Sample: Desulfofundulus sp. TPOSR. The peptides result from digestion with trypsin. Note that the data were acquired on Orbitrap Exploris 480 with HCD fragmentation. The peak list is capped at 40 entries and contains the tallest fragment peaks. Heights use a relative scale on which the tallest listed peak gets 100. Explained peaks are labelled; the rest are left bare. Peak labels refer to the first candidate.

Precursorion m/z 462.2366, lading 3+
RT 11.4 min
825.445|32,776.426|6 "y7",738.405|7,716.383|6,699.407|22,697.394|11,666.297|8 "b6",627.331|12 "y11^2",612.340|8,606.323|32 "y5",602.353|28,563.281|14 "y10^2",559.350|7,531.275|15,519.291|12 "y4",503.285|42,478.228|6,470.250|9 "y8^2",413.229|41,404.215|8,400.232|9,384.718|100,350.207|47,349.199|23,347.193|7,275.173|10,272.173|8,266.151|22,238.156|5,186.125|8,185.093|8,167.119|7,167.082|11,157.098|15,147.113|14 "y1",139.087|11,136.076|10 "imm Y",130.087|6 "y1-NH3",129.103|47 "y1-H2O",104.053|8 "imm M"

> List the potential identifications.
MKADYGLSSERK
Certainty: firm, 99%